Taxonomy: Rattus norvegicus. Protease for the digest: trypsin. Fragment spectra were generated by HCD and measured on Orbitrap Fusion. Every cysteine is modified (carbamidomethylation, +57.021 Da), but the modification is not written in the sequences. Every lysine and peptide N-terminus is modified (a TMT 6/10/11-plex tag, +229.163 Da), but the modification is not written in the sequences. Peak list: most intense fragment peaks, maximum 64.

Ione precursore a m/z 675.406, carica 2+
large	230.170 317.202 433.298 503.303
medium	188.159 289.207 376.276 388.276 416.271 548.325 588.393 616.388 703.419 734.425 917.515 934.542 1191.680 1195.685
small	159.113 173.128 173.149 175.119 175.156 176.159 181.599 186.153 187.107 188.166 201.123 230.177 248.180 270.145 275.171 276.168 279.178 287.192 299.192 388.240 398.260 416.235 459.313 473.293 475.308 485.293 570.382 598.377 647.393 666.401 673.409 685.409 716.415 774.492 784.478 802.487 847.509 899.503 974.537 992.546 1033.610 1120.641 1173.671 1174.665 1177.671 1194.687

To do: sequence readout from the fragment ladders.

The 2+ precursor ion, m/z 675.406, has neutral mass 1348.797 Da.

y fragments, read from the C-terminus, starting with one water and one proton (19.018):
y1 376.276: +357.258 = K(+229.16)
y2 433.298: +57.022 = G
y3 548.325: +115.027 = D
y4 647.393: +99.068 = V
y5 734.425: +87.032 = S
y6 847.509: +113.084 = L/I
y7 934.542: +87.033 = S
y8 1033.610: +99.068 = V
The whole peptide (MH+) lies 316.19 above the last y ion, matching S with the terminal +229.16

From the N-terminus, the b series, with one proton (1.007) as its origin:
b1 317.202: +316.195 = S with the terminal +229.16
b2 416.271: +99.069 = V
b3 503.303: +87.032 = S
b4 616.388: +113.085 = L/I
b5 703.419: +87.031 = S
b6 802.487: +99.068 = V
b7 917.515: +115.028 = D
b8 974.537: +57.022 = G
Step from the final b ion to the whole peptide (MH+ - H2O): 357.26 = K(+229.16)

The peptide assignment is SVSLSVDGK, for which the calculated mass is 1348.797 Da. The ladders do not distinguish L from I.

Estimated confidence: 99%
Ions assigned: 376.276 (y1+ +K); 433.298 (y2+ +G); 548.325 (y3+ +D); 647.393 (y4+ +V); 734.425 (y5+ +S); 847.509 (y6+ +L); 934.542 (y7+ +S); 1033.610 (y8+ +V); 317.202 (b1+ +S); 416.271 (b2+ +V); 503.303 (b3+ +S); 616.388 (b4+ +L); 703.419 (b5+ +S); 802.487 (b6+ +V); 917.515 (b7+ +D); 974.537 (b8+ +G); 716.415 (y5-H2O+); 398.260 (b2-H2O+); 485.293 (b3-H2O+); 598.377 (b4-H2O+); 685.409 (b5-H2O+); 784.478 (b6-H2O+); 899.503 (b7-H2O+); 289.207 (a1+); 388.276 (a2+); 475.308 (a3+); 588.393 (a4+); 774.492 (a6+); 666.401 (parent-H2O++); 159.113 (internal VS-CO); 173.128 (internal SL-CO); 187.107 (internal VS); 201.123 (internal SL); 230.170 (cleaved tag)